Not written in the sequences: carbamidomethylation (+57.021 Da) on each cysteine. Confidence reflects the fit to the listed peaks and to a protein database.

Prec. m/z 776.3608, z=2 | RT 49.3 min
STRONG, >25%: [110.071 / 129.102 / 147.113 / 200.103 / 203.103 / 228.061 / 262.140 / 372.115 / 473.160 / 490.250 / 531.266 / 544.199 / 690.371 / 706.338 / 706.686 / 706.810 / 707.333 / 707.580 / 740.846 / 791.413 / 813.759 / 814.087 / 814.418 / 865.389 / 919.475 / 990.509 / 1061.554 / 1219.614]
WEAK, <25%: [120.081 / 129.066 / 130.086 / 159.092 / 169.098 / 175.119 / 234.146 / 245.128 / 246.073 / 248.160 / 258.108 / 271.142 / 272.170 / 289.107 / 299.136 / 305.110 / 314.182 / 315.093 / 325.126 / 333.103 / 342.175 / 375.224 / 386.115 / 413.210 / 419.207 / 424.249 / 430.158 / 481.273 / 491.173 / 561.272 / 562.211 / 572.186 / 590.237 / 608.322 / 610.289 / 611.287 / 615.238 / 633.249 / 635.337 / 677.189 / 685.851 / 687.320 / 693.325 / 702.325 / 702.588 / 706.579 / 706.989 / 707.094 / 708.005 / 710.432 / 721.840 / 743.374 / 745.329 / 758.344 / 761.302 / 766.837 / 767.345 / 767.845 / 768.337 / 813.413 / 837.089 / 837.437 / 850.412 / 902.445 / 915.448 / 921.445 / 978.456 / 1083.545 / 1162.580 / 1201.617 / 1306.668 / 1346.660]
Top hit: [Carbamyl]-SDSGTAAQTSLDIDK
Confidence: 99%
Alternative assignments: none close
Modified residues: carbamylation on the N-terminus
Intensity explained: 40%
Bonds covered: 12 of 14
Neutral mass: 1550.707 Da
Residues the ladder does not order: S1-D2, S10-L11
Peak labels: y1-H2O+ at 129.102, y1-NH3+ at 130.086, y1+ at 147.113, b2-H2O+ at 228.061, b2+ at 246.073, y2+ at 262.140, int. AAQ at 271.142, a3+ at 305.110, b3-H2O+ at 315.093, b3+ at 333.103, b4-H2O+ at 372.115, y3+ at 375.224, b5-H2O+ at 473.160, y4+ at 490.250, b5+ at 491.173, b6-H2O+ at 544.199, b6+ at 562.211, b7-H2O+ at 615.238, b7+ at 633.249, y6+ at 690.371, b8+ at 761.302, prec-H2O++ at 767.345, prec-NH3++ at 767.845, y7+ at 791.413, y8-NH3+ at 902.445, y8+ at 919.475, y9+ at 990.509, y10+ at 1061.554, y11+ at 1162.580, y12-H2O+ at 1201.617, y12+ at 1219.614

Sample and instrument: Sample species: Homo sapiens. The sample: strain: U2OS; treatment: hydroxyurea; time: 24 h; extract: His10-SUMO-2 conjugate purification (denaturing). Digestion was done with trypsin. Dissociation method: HCD.